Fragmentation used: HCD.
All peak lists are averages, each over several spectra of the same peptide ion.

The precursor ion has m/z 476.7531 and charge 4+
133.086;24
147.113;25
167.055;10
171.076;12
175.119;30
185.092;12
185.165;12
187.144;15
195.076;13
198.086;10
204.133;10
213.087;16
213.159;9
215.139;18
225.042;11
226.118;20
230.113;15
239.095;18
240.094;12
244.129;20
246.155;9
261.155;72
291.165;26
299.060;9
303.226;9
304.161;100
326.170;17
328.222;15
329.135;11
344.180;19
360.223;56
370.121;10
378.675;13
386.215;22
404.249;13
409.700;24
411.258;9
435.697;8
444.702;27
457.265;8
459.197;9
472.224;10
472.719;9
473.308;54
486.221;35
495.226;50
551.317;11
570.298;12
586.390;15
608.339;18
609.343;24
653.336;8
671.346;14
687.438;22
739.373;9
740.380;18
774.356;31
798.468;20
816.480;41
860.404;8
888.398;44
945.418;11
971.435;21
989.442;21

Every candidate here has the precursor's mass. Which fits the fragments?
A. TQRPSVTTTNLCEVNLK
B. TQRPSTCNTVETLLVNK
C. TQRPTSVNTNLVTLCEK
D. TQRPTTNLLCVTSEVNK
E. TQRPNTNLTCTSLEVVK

TQRPSTCNTVETLLVNK, candidate B.

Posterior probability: 99%
Peak labels: 261.16 y2 | 360.22 y3 | 473.31 y4 | 495.23 b9(2+) | 888.40 b8 | 816.48 y7 | 486.22 b9-H2O(2+) | 774.36 b7 | 444.70 b8(2+) | 147.11 y1 | 386.22 b3 | 687.44 y6 | 989.44 b9 | 971.44 b9-H2O | 244.13 y2-NH3 | 798.47 y7-H2O | 344.18 int(ETL) | 215.14 int(TL) | 326.17 int(ETL-H2O) | 213.09 b2-NH3 | 328.22 int(TLL) | 586.39 y5 | 187.14 int(TL-CO) | 230.11 b2 | 671.35 b6 | 378.68 b7-H2O(2+) | 570.30 b5 | 185.17 int(LV-CO) | 185.09 int(PS) | 213.16 int(LV) | 435.70 b8-H2O(2+) | 457.27 int(ETLL) | 653.34 b6-H2O | 860.40 a8